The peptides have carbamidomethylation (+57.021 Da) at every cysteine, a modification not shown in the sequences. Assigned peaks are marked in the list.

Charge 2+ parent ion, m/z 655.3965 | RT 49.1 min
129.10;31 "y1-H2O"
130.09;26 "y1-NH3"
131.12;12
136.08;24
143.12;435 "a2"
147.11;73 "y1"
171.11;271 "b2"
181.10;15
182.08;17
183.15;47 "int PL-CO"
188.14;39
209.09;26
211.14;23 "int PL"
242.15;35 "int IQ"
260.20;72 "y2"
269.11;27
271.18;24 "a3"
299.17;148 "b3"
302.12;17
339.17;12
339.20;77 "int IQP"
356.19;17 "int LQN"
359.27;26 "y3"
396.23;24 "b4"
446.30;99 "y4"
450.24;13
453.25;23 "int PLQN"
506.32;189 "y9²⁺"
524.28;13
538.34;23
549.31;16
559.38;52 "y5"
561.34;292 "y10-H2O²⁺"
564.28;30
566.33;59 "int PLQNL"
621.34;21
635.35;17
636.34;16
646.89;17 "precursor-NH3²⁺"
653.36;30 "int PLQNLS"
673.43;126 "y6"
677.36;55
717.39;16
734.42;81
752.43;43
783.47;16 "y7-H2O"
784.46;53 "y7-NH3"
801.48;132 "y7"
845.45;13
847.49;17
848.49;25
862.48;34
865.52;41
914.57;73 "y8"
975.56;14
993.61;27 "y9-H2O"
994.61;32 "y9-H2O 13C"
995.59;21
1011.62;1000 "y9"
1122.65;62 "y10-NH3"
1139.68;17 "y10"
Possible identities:
* GIQPLQNLSVLK (99%)
Modifications: none | Molecular formula: C59H104N16O17 | Calculated monoisotopic mass: 1308.7765 Da | Precursor mass error: +1.5 ppm | Matched intensity: 84% | Backbone bonds with an ion: 10 of 11 | Protein match: Maleylacetoacetate isomerase (GSTZ1, O43708) | Protein's organism: Homo sapiens | Stretches of unproven order: G1-I2

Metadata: organism=Homo sapiens. MS2 fragmentation method: HCD.